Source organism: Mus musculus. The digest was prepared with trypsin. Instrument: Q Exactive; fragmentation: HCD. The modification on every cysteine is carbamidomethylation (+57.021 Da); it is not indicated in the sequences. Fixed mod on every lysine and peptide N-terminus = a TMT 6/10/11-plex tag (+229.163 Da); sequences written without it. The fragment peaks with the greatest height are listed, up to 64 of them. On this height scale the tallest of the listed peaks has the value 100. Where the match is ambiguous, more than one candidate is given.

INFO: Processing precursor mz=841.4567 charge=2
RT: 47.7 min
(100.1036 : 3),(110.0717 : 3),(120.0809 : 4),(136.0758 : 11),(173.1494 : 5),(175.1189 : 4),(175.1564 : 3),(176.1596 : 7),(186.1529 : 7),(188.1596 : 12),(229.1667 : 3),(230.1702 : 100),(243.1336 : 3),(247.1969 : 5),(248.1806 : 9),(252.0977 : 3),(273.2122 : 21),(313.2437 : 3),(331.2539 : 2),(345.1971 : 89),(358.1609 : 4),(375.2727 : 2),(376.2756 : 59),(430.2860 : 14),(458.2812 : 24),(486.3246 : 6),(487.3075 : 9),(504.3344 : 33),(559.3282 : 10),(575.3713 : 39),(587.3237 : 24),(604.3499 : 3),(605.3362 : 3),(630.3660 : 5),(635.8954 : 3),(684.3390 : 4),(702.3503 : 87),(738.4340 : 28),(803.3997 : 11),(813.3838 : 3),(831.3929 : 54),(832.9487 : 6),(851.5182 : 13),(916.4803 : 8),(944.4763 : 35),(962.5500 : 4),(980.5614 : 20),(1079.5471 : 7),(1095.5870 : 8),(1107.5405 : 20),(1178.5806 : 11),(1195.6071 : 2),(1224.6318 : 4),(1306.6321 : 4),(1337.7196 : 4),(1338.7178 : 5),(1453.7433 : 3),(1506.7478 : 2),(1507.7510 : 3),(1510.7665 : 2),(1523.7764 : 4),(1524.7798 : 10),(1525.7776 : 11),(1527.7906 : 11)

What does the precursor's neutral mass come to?
First m/z − 1.00728, then × 2: 1680.899 Da.

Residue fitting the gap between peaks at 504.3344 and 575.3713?
Spacing 71.0369 -> alanine (A), residue mass 71.0371.

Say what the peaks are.
y1 376.2756; y2 504.3344; y3 575.3713; y4 738.4340; y5 851.5182; y6 980.5614; y7 1095.5870; y8 1224.6318; y9 1337.7196; b1 345.1971; b2 458.2812; b3 587.3237; b4 702.3503; b5 831.3929; b6 944.4763; b7 1107.5405; b8 1178.5806; b9 1306.6321; y2-H2O 486.3246; y2-NH3 487.3075; y6-H2O 962.5500; b4-H2O 684.3390; b5-H2O 813.3838; a2 430.2860; a3 559.3282; a5 803.3997; a6 916.4803; a7 1079.5471; precursor-NH3^2 832.9487; internal-LE 243.1336; internal-LED 358.1609; immonium Y 136.0758; cleaved tag 230.1702; y9 13C 1338.7178

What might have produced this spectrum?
{"DLEDELYAQK": "99%"}

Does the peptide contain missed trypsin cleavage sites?
No missed sites.